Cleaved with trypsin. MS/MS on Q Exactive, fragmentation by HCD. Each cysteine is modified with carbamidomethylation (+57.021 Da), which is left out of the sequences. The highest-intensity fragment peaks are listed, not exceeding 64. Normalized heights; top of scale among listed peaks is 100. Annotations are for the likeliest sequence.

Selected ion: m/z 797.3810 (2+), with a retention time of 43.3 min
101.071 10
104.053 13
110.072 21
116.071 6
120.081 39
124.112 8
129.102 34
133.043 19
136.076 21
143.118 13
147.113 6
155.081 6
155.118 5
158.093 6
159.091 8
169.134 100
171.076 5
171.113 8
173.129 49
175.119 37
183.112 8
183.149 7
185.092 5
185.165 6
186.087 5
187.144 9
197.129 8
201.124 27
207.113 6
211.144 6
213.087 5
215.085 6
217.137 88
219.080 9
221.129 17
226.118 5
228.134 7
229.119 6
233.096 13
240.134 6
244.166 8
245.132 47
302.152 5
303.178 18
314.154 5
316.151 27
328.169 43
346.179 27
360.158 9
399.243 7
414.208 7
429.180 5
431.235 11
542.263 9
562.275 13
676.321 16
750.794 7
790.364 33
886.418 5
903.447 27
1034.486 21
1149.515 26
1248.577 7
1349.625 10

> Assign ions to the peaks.
y1: 175.119
y3: 303.178
y4: 431.235
y5: 562.275
y6: 676.321
y7: 790.364
y8: 903.447
y9: 1034.486
y10: 1149.515
y11: 1248.577
y12: 1349.625
b2: 245.132
b3: 346.179
y1-NH3: 158.093
y4-NH3: 414.208
y8-NH3: 886.418
b3-H2O: 328.169
b5-H2O: 542.263
a2: 217.137
int. TV-CO: 173.129
int. TV-H2O: 183.112
int. QG: 186.087
int. TV: 201.124
int. MT-H2O: 215.085
int. LN: 228.134
int. MT: 233.096
int. TVD: 316.151
int. DML: 360.158
imm. Q: 101.071
imm. M: 104.053

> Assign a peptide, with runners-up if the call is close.
1. LMTVDMLNNMQGAR (prob. 99%)